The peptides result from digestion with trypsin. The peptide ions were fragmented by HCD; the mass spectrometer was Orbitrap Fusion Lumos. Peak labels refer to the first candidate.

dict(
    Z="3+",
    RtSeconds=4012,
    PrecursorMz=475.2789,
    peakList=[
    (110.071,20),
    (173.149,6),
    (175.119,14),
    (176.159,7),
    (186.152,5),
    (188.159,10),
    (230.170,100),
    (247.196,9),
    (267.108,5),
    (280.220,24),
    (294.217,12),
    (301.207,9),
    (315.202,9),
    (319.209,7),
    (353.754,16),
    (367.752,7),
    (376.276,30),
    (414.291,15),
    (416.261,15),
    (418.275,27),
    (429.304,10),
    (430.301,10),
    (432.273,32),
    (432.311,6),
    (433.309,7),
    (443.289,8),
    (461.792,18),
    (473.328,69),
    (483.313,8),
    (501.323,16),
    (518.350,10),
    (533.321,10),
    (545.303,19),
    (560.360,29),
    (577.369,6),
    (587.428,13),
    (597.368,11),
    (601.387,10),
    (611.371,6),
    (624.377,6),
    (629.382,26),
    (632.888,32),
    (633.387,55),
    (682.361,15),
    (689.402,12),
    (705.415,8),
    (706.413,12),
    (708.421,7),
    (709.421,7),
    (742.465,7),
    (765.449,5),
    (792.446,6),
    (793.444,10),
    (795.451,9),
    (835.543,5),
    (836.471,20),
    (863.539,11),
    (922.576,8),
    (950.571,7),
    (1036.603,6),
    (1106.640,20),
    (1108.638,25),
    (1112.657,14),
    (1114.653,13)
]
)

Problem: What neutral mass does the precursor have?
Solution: Taking the proton mass 1.00728 off the m/z and then multiplying by 3 gives 1422.815 Da.

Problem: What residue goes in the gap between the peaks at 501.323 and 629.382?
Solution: A difference of 128.059 is observed; it matches glutamine (Q), residue mass 128.059.

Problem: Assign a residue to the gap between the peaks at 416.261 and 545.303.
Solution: Between the peaks lies a gap of 129.042, matching glutamate (E), for which the residue mass is 129.043.

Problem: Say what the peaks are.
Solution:
ion	m/z
y1 +R	175.119
y4 +AAV	416.261
y5 +E	545.303
y6 +H	682.361
y7 +I	795.451
b1 +[TMT6plex]-A	301.207
b2 +L	414.291
b3 +S	501.323
b4 +Q	629.382
b5 +I	742.465
b3-H2O	483.313
b4-H2O	611.371
a3	473.328
a4	601.387
immonium H	110.071
whole tag	230.170

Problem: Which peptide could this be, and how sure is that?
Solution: [TMT6plex]-ALSQIHEAAVR - 99%

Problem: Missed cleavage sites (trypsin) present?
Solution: Missed sites: 0.

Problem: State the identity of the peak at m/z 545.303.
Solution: m/z 545.303 represents y5, namely the last 5 residues (EAAVR), charge 1+.

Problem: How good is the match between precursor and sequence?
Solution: Error +0.2 ppm vs. calculated m/z 475.2788.